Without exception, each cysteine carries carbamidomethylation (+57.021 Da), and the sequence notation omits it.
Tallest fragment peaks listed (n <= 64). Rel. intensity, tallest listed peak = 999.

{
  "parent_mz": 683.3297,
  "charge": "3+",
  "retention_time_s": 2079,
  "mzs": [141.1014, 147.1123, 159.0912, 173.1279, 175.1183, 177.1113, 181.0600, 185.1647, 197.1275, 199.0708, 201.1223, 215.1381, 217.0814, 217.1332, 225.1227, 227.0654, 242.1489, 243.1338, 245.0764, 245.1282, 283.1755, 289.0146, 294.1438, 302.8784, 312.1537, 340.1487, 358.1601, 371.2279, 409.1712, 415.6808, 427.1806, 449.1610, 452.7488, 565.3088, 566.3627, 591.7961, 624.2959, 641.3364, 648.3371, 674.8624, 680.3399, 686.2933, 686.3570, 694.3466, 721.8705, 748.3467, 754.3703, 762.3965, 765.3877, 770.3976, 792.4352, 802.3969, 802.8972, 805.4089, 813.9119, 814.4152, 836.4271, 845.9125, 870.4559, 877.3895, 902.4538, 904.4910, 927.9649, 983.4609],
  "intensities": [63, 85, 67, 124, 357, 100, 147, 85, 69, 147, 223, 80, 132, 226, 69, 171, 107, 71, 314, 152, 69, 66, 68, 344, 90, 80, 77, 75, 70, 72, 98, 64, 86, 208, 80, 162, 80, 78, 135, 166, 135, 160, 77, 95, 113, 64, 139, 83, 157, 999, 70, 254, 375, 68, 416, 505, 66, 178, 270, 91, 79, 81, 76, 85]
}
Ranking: no peptide assigned

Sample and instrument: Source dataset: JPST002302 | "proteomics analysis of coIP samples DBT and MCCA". The sample under study is from Mus musculus. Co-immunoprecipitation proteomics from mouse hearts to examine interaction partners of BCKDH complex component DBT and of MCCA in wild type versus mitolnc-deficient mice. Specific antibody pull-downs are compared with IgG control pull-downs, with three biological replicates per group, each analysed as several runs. The peptides come from proteins digested with trypsin. MS instrument: Q Exactive | fragmentation: HCD.